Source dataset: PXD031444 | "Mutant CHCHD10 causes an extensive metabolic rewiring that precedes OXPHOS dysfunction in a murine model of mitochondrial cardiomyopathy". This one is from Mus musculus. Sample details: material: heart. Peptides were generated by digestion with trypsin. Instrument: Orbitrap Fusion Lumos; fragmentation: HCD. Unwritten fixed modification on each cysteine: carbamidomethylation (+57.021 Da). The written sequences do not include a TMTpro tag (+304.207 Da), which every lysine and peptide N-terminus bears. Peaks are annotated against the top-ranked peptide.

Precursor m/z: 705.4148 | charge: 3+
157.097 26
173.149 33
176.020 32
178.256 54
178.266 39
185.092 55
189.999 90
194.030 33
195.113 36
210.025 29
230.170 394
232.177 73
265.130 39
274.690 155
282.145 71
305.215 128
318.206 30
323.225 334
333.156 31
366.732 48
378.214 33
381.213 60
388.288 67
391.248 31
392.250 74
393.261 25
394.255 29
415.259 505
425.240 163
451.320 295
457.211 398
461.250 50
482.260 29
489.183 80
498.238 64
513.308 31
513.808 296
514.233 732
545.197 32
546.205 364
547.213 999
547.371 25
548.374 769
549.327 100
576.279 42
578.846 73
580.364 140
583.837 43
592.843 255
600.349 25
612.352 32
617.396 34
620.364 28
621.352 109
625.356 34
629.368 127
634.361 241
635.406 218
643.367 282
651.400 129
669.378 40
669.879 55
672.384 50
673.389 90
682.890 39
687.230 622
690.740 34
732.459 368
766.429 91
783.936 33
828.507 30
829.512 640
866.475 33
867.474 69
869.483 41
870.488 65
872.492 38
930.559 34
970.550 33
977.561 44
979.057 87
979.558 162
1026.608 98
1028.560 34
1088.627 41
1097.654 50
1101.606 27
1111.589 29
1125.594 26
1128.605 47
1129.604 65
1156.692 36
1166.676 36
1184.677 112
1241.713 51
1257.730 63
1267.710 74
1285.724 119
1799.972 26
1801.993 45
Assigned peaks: {"y1 +K": 451.320, "y2 +P": 548.374, "y2^2": 274.690, "y3 +S": 635.406, "y3^2": 318.206, "y4 +P": 732.459, "y4^2": 366.732, "y5 +P": 829.512, "y5^2": 415.259, "y6 +T": 930.559, "y8 +AS": 1088.627, "b1 +S": 392.250, "b4 +KSD": 1026.608, "b4^2": 513.808, "b5 +A": 1097.654, "b5^2": 549.327, "b6 +S": 1184.677, "b6^2": 592.843, "b7 +T": 1285.724, "b7^2": 643.367, "b10^2 +PPS": 783.936, "y3-H2O": 617.396, "b6-H2O": 1166.676, "b6-H2O^2": 583.837, "b7-H2O": 1267.710, "b7-H2O^2": 634.361, "b8-H2O^2": 682.890, "a7": 1257.730, "int PS-CO": 157.097, "int PS": 185.092, "int PP": 195.113, "int PPS": 282.145, "cleaved tag": 305.215}
Possible peptides:
- SKSDASTPPSPK (near certain, 99%)
Modifications: only the fixed ones; Formula: C74[13C]21H159N17[15N]6O29; Calculated mass: 2113.2201 Da; Explained intensity: 43%; Bond coverage: 9 of 11; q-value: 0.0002; Observed mass: 2113.223 Da